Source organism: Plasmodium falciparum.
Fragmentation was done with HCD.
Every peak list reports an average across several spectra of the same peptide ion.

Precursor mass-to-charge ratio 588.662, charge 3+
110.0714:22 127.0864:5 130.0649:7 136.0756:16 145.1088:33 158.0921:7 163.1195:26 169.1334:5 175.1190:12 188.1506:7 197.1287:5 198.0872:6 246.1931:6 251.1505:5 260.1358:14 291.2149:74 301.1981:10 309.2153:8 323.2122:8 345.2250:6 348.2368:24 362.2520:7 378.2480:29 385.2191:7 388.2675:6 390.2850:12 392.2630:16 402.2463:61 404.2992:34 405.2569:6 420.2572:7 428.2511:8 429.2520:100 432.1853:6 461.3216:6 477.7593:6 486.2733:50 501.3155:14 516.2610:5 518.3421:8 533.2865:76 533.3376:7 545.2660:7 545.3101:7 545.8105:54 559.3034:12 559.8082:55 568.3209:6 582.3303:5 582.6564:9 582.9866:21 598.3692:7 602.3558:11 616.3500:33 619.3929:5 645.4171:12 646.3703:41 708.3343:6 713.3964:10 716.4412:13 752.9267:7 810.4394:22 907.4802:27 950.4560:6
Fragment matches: b5^2+ (429.2520) | y5 (533.2865) | y4 (402.2463) | b7^2+ (559.8082) | b6^2+ (486.2733) | y6 (646.3703) | b8^2+ (616.3500) | intact tag (145.1088) | y8 (907.4802) | prec-17^3+ (582.9866) | b1 (260.1358) | b3 (645.4171) | y1 (175.1190) | prec-18^3+ (582.6564) | b3^2+ (323.2122) | y1-17 (158.0921) | int. IK(itraq4)PD (598.3692) | y12^2+ (752.9267) | y4-17 (385.2191) | b6-17^2+ (477.7593) | y3 (345.2250) | y5-17 (516.2610)
Proposed peptide: (itraq4)-DIK(itraq4)PDNFLMGIGR (confidence 0.99)
PTMs: an iTRAQ 4-plex tag on the N-terminus and an iTRAQ 4-plex tag on K3
Formula: C73[13C]6H130N20[15N]2O21S
Explained intensity: 52%
Order taken from the database: I2-K3, P4-D5, I11-G12